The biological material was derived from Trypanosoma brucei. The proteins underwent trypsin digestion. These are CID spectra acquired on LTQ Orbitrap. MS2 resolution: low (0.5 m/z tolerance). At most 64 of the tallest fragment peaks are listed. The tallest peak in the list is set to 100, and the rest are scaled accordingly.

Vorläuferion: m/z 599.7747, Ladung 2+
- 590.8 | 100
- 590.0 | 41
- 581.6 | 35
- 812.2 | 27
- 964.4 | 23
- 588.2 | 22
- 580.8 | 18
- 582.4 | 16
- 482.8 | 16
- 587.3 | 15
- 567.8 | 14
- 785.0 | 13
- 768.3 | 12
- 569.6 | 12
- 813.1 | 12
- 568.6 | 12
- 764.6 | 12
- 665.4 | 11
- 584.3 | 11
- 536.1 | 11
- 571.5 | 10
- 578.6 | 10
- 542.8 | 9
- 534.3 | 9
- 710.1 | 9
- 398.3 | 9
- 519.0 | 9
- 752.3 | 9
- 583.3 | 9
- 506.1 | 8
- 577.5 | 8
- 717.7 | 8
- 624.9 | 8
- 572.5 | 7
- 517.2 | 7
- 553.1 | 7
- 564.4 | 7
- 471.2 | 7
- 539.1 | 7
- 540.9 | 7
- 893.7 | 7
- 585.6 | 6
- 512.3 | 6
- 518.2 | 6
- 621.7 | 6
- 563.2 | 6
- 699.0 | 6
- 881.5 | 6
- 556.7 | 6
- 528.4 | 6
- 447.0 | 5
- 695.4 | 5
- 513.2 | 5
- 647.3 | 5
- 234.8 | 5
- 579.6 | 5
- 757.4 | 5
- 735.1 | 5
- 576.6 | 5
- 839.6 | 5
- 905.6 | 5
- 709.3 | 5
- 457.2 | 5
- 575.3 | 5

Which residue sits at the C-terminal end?
The residue is lysine (K).

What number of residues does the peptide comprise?
It contains 11 residues.

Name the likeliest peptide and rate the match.
1. SFAEVM[+15.9949]AENGK (high)

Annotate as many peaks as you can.
665.4: y6; 764.6: y7; 964.4: y9; 482.8: y9++; 534.3: b5; 752.3: b7; 881.5: b8; 647.3: y6-H2O; 590.8: parent-H2O++

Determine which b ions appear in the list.
b5, b7 and b8.